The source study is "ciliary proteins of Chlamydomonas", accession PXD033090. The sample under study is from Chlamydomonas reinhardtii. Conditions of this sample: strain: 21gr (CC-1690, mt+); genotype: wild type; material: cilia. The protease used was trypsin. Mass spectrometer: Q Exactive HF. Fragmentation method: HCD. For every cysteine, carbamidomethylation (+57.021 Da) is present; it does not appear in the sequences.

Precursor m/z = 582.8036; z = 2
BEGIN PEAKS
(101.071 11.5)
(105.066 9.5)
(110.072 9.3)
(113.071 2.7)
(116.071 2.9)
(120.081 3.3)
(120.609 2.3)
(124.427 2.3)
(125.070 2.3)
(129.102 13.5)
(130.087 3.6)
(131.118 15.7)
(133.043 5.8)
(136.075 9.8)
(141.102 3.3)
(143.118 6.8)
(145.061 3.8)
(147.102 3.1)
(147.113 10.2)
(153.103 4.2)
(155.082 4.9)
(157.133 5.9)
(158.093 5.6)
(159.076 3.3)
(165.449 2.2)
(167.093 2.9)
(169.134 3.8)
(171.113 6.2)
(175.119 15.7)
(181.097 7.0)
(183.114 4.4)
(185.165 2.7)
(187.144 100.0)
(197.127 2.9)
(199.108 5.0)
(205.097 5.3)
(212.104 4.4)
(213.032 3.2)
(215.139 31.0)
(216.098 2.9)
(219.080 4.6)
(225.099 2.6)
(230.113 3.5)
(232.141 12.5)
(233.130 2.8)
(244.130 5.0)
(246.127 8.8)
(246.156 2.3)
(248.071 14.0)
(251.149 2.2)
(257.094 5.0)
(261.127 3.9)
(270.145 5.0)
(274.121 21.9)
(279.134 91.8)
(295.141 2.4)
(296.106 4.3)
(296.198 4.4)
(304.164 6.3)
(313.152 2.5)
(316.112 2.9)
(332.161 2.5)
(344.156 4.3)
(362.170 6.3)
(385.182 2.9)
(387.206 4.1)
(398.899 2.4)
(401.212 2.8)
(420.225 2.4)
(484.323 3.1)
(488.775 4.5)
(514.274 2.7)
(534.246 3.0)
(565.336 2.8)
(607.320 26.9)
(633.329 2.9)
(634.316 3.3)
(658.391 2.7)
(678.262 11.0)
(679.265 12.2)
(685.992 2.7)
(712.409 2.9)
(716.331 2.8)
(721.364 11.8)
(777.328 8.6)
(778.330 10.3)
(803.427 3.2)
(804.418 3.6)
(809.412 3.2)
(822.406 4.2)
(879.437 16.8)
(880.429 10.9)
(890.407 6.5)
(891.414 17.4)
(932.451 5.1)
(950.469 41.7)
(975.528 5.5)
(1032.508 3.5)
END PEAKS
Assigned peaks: y1 +R at 175.119; y5 at 607.320; y5++ at 304.164; y6 +N at 721.364; y7 +T at 822.406; y8 +G at 879.437; y9 +A at 950.469; b2 +TL at 215.139; y1-NH3 at 158.093; y9-H2O at 932.451; b2-H2O at 197.127; a2 at 187.144; int(AGT-H2O) at 212.104; int(AGT) at 230.113; int(TNP-H2O) at 295.141; int(TNP) at 313.152; int(AGTN) at 344.156; imm(F) at 120.081
Candidate peptides: {"TLAGTNPTFSR": "very strong, 98%"}
Calculated mass: 1163.5935 Da
Error: -0.7 ppm
Explained intensity: 35%
Cleavages seen: 6 of 10
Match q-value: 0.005
Organism: Chlamydomonas reinhardtii
Neutral mass: 1163.593 Da